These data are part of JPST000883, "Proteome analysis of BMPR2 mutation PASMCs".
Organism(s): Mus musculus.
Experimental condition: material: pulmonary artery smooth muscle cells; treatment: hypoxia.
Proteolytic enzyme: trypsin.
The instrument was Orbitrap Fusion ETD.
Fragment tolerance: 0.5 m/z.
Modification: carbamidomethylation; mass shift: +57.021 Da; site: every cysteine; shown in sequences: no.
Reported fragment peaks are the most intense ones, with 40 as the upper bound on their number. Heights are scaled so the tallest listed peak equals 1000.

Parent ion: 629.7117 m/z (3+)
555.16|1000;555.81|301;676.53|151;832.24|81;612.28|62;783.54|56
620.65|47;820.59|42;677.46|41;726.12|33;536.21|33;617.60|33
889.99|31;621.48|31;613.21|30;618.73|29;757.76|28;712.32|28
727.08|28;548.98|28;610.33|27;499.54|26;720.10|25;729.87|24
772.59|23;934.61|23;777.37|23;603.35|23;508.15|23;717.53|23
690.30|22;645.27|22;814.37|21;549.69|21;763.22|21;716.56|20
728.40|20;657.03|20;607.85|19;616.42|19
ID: (pyro)-QLPDVQLLAQQLLLRR (highly likely)
Modifications: cyclisation to pyroglutamate on the N-terminus | Theoretical neutral mass: 1886.1102 Da | Backbone bonds with an ion: 3 of 15 | Taxon: Mus musculus | Measured neutral mass: 1886.113 Da | Residues the ladder does not order: Q1-L2, P3-V5, Q6-L7, L8-R16
Matched peaks:
| m/z | ion |
|---|---|
| 555.16 | y14³⁺ |
| 555.81 | y9²⁺ |
| 676.53 | y11²⁺ |
| 777.37 | b7 |
| 832.24 | y14²⁺ |